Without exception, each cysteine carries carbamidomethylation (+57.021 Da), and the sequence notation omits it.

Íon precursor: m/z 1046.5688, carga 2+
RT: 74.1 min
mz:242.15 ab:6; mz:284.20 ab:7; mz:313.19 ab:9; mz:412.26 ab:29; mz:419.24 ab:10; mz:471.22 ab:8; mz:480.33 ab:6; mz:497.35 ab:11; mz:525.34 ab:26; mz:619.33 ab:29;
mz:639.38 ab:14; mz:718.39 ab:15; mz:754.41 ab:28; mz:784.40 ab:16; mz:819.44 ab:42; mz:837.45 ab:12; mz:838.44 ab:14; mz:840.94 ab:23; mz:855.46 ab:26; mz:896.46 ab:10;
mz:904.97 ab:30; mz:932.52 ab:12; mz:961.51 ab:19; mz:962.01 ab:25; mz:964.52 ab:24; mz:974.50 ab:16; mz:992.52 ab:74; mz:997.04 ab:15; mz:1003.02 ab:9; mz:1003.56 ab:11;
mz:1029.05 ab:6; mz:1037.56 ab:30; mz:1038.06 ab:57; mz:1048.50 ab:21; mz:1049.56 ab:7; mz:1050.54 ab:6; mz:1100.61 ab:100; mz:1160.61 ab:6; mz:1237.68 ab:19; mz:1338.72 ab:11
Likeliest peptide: VAIQLNDTHPALTVAELMR
Match confidence: confident
Runners-up: none
Mods: none
Elemental formula: C91H154N26O28S
Mass error: +4.0 ppm
Backbone bonds with an ion: 15 of 18
Observed mass: 2091.123 Da
Peak annotations: y3 (419.24), y5 (619.33), y6 (718.39), y7 (819.44), y8 (932.52), y9 (1003.56), y10 (1100.61), y11 (1237.68), y12 (1338.72), y14++ (784.40), y15++ (840.94), y16++ (904.97), y17++ (961.51), y18++ (997.04), b3 (284.20), b4 (412.26), b5 (525.34), b6 (639.38), b7 (754.41), b8 (855.46), b9 (992.52), b11 (1160.61), b16++ (837.45), y16-NH3++ (896.46), b9-H2O (974.50), a5 (497.35), a9 (964.52), prec-H2O++ (1037.56), prec-NH3++ (1038.06), AIQ internal (313.19), QLND internal (471.22), y17++ isotope (962.01)

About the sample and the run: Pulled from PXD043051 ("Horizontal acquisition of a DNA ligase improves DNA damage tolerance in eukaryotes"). This sample is of Adineta vaga origin. The peptides come from proteins digested with trypsin. Note that the instrument was timsTOF Pro.